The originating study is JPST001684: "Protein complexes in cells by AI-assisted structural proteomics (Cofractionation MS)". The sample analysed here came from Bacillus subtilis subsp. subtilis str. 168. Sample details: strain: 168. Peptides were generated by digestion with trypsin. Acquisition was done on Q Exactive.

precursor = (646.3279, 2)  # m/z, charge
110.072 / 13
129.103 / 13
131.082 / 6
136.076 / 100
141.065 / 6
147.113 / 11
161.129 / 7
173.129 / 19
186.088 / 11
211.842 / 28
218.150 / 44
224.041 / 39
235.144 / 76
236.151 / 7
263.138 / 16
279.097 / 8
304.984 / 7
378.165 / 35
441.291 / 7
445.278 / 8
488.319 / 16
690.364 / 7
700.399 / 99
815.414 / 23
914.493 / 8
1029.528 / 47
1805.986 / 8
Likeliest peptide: VYDVDPDLVTR (99%)
Molecular formula: C57H90N14O20
Precursor error: -3.4 ppm
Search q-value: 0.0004
Taxon: Bacillus subtilis
Neutral mass: 1290.641 Da
Order taken from the database: V1-Y2, V4-D5, P6-D7, L8-R11
Identified fragments:
136.076 Y immonium
700.399 y6
235.144 a2
1029.528 y9
378.165 b3
488.319 y4
263.138 b2
279.097 YD internal
914.493 y8